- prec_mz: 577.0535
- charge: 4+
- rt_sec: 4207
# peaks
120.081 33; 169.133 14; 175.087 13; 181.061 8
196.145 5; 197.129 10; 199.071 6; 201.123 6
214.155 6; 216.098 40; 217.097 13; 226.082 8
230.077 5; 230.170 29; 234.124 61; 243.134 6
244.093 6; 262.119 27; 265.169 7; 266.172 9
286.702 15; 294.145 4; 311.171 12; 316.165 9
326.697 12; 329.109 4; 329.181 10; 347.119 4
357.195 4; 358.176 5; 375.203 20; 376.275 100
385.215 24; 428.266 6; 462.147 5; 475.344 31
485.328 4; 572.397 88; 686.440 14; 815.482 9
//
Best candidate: NFLSGSDDNVISQIENPVK(tmt)
Certainty: 90%
Theoretical neutral mass: 2304.1800 Da | Matched intensity: 80% | Bond coverage: 7 of 18
Peak labels: 376.275 (y1 +K(tmt)), 475.344 (y2 +V), 572.397 (y3 +P), 286.702 (y3^2), 686.440 (y4 +N), 815.482 (y5 +E), 262.119 (b2 +NF), 375.203 (b3 +L), 357.195 (b3-H2O), 358.176 (b3-NH3), 234.124 (a2), 169.133 (PV-CO internal), 197.129 (PV internal), 201.123 (LS internal), 216.098 (SQ internal), 226.082 (EN-H2O internal), 230.077 (DN internal), 243.134 (IE internal), 244.093 (EN internal), 311.171 (NPV internal), 329.181 (ISQ internal), 347.119 (SGSD internal), 120.081 (Imm-F), 230.170 (whole tag)

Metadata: This one is from Lathyrus oleraceus subsp. oleraceus. Recorded for this sample: material: seed protein isolate. Proteins were subjected to digestion with trypsin. Acquired on Q Exactive with HCD.